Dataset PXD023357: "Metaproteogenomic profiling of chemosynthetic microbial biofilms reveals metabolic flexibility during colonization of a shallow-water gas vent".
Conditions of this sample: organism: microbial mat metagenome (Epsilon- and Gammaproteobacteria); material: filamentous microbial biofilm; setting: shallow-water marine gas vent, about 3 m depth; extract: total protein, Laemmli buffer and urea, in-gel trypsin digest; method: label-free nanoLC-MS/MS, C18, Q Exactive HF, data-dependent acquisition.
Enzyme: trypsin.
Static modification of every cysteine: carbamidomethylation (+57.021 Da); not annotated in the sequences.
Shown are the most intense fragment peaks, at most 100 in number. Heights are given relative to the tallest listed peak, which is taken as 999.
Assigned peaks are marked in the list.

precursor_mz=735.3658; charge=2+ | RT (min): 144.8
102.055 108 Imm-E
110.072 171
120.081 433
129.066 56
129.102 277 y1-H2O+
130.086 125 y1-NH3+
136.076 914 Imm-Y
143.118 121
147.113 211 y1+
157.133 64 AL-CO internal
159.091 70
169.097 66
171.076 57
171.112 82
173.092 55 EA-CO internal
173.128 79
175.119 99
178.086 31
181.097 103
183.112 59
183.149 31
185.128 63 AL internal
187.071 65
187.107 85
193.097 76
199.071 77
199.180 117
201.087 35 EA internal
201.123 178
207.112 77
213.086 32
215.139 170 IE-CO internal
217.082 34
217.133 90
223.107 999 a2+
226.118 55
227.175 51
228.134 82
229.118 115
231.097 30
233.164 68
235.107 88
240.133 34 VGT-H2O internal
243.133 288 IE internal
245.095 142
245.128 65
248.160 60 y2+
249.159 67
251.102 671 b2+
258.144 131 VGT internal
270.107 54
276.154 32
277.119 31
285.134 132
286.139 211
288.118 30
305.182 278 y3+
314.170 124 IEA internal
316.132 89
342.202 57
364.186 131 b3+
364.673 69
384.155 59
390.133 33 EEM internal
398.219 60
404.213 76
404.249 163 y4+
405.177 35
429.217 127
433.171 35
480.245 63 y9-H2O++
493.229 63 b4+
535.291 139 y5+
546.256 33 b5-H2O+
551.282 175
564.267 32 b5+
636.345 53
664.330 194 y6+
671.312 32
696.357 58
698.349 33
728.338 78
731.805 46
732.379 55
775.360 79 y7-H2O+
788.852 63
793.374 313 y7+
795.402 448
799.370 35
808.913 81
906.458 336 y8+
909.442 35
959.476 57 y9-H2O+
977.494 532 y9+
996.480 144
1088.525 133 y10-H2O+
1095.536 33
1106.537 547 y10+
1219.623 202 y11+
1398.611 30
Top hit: SYIEALEEMVGTK
Assignment confidence: confident
Close rivals: none close
Elemental formula: C64H104N14O23S
Calculated mass: 1468.7119 Da
Precursor error: +3.5 ppm
Backbone bonds with an ion: 11 of 12
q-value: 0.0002